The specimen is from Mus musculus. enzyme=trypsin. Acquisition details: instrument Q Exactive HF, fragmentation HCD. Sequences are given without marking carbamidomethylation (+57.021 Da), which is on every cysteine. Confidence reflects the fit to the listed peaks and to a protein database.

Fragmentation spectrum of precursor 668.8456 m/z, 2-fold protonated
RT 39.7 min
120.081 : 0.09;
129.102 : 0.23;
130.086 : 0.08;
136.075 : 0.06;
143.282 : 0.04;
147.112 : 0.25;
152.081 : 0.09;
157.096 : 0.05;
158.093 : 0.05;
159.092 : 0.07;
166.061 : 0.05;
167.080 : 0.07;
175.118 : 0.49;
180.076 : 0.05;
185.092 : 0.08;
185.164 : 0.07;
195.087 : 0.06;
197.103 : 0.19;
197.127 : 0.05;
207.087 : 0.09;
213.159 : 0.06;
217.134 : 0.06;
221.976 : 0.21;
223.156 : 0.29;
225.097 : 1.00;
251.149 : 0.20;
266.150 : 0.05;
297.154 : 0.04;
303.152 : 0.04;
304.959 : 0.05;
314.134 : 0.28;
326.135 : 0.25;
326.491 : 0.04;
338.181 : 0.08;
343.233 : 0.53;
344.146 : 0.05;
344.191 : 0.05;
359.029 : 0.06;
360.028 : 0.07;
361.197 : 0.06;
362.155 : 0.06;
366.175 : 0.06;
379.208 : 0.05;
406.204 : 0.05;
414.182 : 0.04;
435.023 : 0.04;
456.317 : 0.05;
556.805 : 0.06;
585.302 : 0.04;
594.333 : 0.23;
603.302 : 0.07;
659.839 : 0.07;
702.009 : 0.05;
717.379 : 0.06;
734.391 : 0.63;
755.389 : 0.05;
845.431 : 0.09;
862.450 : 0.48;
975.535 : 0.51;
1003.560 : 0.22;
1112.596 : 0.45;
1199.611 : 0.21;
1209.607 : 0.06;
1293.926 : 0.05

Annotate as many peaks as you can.
  136.075 immonium Y
  158.093 y1-NH3+
  159.092 immonium W
  175.118 y1+
  197.103 a2+
  207.087 b2-H2O+
  223.156 int. HI-CO
  225.097 b2+
  251.149 int. HI
  338.181 int. SHI
  344.146 b3-H2O+
  362.155 b3+
  379.208 int. HIQ
  556.805 y8++
  603.302 b5+
  659.839 parent-H2O++
  717.379 y5-NH3+
  734.391 y5+
  845.431 y6-NH3+
  862.450 y6+
  975.535 y7+
  1112.596 y8+
  1199.611 y9+

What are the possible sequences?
{"HSHIQPWYLR": 0.99}

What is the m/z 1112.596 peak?
You are looking at y8+ at m/z 1112.596, which corresponds to the last 8 residues (HIQPWYLR), charge 1+.

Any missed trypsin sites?
No.

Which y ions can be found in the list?
y1, y5, y6, y7, y8 and y9.